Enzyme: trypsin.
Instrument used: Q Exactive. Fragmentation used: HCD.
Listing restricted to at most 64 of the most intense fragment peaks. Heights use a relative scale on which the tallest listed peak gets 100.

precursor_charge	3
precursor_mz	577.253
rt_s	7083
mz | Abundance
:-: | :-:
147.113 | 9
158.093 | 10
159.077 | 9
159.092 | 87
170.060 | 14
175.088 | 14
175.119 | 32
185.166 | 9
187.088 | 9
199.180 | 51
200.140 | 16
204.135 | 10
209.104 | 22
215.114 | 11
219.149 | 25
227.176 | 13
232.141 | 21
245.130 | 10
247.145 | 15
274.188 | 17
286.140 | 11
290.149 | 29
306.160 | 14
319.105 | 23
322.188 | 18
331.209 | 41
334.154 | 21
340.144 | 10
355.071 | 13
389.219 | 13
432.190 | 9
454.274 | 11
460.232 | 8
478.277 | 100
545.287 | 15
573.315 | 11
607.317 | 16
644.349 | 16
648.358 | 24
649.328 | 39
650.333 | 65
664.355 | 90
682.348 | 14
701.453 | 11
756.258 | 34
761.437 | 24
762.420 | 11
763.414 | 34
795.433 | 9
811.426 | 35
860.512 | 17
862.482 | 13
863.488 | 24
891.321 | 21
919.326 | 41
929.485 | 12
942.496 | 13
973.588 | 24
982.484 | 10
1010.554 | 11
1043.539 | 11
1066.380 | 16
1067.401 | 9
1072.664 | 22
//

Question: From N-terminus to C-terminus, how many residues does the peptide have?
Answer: Number of residues: 14.

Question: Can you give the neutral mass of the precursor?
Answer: The calculation (m/z − 1.00728) × 3 returns 1728.737 Da.

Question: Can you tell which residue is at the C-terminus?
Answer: R (arginine).

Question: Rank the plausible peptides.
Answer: AHMDEDGYFWFVGR
Estimated confidence: 99%

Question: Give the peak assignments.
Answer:
158.09 → y1-NH3
159.09 → Imm-W
175.12 → y1
209.10 → b2
215.11 → y2-NH3
232.14 → y2
331.21 → y3
340.14 → b3
478.28 → y4
664.36 → y5
756.26 → b7
811.43 → y6
919.33 → b8
Probably co-isolated: LLGNM[Oxidation]IVIVLGHHLGK, charge 3, m/z 577.34; its peaks: y1 147.11, y2 204.14, b2 227.18, y4 454.27, y6 648.36, y7 761.44, y8 860.51, y10 1072.66